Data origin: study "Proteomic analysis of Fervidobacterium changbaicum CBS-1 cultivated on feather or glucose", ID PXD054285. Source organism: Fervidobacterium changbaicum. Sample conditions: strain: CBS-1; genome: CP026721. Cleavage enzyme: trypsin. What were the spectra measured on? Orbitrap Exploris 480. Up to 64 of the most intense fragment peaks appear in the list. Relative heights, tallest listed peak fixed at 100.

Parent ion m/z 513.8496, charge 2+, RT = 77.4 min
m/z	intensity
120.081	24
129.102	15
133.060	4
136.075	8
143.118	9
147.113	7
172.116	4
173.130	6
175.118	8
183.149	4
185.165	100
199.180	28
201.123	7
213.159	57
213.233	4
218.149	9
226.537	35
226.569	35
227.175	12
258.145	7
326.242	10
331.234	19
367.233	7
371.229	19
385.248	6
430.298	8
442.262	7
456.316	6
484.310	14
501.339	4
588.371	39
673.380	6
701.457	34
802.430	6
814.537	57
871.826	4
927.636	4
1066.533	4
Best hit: VIIISAVLAK
Posterior probability: 0.99
Precursor mass error: -0.2 ppm | Share of listed intensity explained: 71% | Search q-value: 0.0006 | Species: Fervidobacterium changbaicum | Residues the ladder does not order: none
Ions assigned:
120.081	24	?
129.102	15	y_1-H2O
133.060	4	?
136.075	8	?
143.118	9	?
147.113	7	y_1
172.116	4	?
173.130	6	?
175.118	8	?
183.149	4	?
185.165	100	a_2
199.180	28	int. II-CO
201.123	7	y_2-NH3
213.159	57	b_2
213.233	4	?
218.149	9	y_2
226.537	35	?
226.569	35	?
227.175	12	int. II
258.145	7	int. SAV
326.242	10	b_3
331.234	19	y_3
367.233	7	?
371.229	19	int. ISAV
385.248	6	?
430.298	8	y_4
442.262	7	?
456.316	6	?
484.310	14	y_5-NH3
501.339	4	y_5
588.371	39	y_6
673.380	6	?
701.457	34	y_7
802.430	6	?
814.537	57	y_8
871.826	4	?
927.636	4	y_9
1066.533	4	?